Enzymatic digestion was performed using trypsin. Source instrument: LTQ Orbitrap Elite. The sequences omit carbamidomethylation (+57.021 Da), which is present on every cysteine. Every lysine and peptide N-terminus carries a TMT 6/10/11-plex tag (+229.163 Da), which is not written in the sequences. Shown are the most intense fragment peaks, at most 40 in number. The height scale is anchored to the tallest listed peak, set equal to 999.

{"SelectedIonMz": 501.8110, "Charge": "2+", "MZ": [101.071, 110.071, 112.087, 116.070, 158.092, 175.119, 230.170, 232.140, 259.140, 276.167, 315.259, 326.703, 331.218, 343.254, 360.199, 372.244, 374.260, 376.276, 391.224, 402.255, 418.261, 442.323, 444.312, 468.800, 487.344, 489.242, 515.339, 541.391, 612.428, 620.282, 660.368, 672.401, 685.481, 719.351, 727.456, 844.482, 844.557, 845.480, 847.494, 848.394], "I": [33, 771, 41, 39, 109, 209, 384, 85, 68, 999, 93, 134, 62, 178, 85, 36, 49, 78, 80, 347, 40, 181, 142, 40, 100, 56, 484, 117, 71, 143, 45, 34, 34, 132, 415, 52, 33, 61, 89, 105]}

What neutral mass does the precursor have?
In daltons, 1001.607, from (m/z − 1.00728) × 2.

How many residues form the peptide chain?
It contains 7 residues.

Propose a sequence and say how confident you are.
LVVADTR, near certain, 99%

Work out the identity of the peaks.
112.087: immonium R-NH3; 158.092: y1-NH3; 175.119: y1; 230.170: intact tag; 259.140: y2-NH3; 276.167: y2; 315.259: a1; 343.254: b1; 442.323: b2; 541.391: b3; 612.428: b4; 660.368: y6; 727.456: b5

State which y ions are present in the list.
y1, y2 and y6.

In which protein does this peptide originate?
Ubiquitin-like modifier-activating enzyme 1 (Uba1, Q5U300), residues 186 to 192; number of other genes with the same peptide: 3.